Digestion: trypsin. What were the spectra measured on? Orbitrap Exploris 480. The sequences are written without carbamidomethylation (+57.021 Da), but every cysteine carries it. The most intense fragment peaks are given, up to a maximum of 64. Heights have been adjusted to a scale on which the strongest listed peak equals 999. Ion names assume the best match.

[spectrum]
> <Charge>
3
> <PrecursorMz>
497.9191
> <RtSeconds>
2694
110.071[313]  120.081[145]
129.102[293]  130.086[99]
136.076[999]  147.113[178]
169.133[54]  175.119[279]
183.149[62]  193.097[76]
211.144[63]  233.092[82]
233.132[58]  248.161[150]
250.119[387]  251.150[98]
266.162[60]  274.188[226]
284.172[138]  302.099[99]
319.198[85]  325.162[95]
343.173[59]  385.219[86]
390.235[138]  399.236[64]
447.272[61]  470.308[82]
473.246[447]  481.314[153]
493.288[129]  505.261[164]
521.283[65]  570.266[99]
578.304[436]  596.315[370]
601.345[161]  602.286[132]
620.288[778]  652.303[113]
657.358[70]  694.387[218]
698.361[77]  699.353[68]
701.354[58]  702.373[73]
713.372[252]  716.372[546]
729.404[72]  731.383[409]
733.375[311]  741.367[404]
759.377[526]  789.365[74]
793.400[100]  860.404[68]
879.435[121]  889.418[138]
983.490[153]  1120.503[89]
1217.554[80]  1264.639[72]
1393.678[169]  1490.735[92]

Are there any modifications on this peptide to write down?
The answer is no.

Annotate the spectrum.
y1 = 147.113 | y2 = 248.161 | y3 = 319.198 | y4 = 390.235 | y5 = 505.261 | y6 = 620.288 | y7 = 733.375 | b3 = 343.173 | b6 = 596.315 | b7 = 759.377 | y1-H2O = 129.102 | y1-NH3 = 130.086 | b3-H2O = 325.162 | b5-H2O = 521.283 | b6-H2O = 578.304 | b7-H2O = 741.367 | a7 = 731.383 | internal DDA = 302.099 | Y immonium = 136.076

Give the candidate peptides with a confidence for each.
EGRPVGYIDDAATK
Certainty: very strong

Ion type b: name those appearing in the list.
b3, b6 and b7.

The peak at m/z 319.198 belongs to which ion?
The annotation at m/z 319.198 is y3, which stands for the last 3 residues (ATK), charge 1+.

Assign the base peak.
Assignment for m/z 136.076: Y immonium, i.e. the immonium ion of tyrosine.

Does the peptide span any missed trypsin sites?
Missed cleavages: none.